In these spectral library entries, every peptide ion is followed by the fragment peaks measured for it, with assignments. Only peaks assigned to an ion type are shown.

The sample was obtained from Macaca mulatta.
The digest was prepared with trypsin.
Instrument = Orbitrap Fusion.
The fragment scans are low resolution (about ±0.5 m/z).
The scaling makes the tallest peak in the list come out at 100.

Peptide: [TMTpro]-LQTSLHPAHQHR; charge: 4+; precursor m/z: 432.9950
373.2	5	y6++
418.3	12	b1
419.4	3	b1 iso1
424.4	100	b5++
440.2	2	y3
441.7	5	y7++
498.3	6	y8++
542.3	10	y9++
546.4	6	b2
547.3	2	b2 iso1
577.3	3	y4
592.3	23	y10++
648.3	4	y5
745.4	3	y6
Conf.: 99%

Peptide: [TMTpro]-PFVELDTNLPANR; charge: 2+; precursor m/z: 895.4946
457.2	19	y4
521.3	6	a2
549.3	15	b2
620.4	7	a3
648.4	22	b3
777.4	36	b4
785.4	100	y7
786.4	16	y7 iso1
873.5	7	b5-NH3
886.4	9	prec-H2O++
900.4	7	y8
1005.5	70	b6
1013.5	20	y9
1014.6	6	y9 iso1
1124.4	7	y10-H2O
1142.5	28	y10
1143.5	10	y10 iso1
1220.6	11	b8
1241.7	13	y11
1333.7	42	b9
1334.7	11	b9 iso1
1388.6	10	y12
1615.8	6	b12
1616.7	6	b12 iso1
Conf.: 99%